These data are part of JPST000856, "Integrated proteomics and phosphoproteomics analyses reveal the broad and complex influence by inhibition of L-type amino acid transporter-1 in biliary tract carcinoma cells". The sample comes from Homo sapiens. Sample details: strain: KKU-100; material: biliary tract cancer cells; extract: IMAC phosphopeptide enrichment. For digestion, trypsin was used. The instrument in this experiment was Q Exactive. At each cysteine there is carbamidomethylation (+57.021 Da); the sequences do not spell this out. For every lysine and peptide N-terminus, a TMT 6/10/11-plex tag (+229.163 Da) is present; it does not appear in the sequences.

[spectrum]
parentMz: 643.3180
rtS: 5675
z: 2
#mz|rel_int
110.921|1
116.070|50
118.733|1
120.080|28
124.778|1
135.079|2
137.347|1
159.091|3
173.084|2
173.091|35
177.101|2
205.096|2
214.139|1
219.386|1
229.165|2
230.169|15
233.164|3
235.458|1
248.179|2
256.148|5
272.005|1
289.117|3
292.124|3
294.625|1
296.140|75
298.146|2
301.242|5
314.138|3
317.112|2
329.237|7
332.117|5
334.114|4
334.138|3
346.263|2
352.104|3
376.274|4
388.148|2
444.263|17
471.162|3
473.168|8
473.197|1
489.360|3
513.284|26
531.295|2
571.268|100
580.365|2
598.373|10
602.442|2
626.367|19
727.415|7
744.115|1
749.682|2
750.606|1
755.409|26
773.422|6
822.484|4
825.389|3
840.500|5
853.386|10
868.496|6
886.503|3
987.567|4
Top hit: VDS[Phospho]IELFGP, 0.99
Mods: phosphorylation on S3
Calculated monoisotopic mass: 1284.6206 Da
Protein match: Interleukin-1 receptor-associated kinase-like 2 (IRAK2, O43187)
Taxon: Homo sapiens
Measured neutral mass: 1284.621 Da
Order not shown by the fragments: S3-E5, L6-F7
Assigned peaks:
116.07  y(1)
120.08  imm F
173.09  y(2)
177.10  internal-FG-CO
205.10  internal-FG
230.17  tag ion
301.24  a(1)
329.24  b(1)
444.26  b(2)
513.28  b(3)-H3PO4
626.37  b(4)-H3PO4
755.41  b(5)-H3PO4
825.39  a(5)
853.39  b(5)
868.50  b(6)-H3PO4